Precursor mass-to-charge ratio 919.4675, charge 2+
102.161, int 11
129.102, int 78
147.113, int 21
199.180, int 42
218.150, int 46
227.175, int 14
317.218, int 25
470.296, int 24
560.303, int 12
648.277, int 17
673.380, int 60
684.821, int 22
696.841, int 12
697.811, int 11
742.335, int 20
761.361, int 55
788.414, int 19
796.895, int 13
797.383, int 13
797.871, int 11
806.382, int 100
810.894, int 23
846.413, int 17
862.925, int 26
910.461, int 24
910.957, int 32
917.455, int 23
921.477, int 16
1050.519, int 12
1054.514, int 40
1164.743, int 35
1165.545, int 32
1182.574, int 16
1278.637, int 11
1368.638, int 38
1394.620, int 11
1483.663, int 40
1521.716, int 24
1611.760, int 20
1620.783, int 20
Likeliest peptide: IIKDGEQHEDLNEVAK
Estimated confidence: 0.99
Modified residues: none
Monoisotopic mass: 1836.9218 Da
Error: -0.7 ppm
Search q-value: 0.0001
From protein: Apoptosis-inducing factor 1, mitochondrial (AIFM1, O95831)
Organism: Homo sapiens
Fragment ions:
y14(2+): 806.382
y1-H2O: 129.102
y6: 673.380
b13(2+): 761.361
y2: 218.150
a2: 199.180
y13: 1483.663
y9: 1054.514
y12: 1368.638
b10: 1165.545
p-NH3(2+): 910.957
y15(2+): 862.925
y3: 317.218
b4: 470.296
b13: 1521.716
p-H2O(2+): 910.461
b14(2+): 810.894
y8: 917.455
y12(2+): 684.821
y1: 147.113
y14: 1611.760
y13(2+): 742.335
b14: 1620.783
y7: 788.414
b15(2+): 846.413
y10: 1182.574
b8: 921.477
b2: 227.175
y14-H2O(2+): 797.383
b12(2+): 696.841
y5: 560.303
b9: 1050.519
y14-NH3(2+): 797.871
b11: 1278.637

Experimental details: Sampled organism(s): Homo sapiens. Conditions of this sample: material: right atrium biopsy; clinical group: mitral valve regurgitation; fraction: 12. Cleavage enzyme: trypsin. Fragmentation: HCD; instrument: Q Exactive.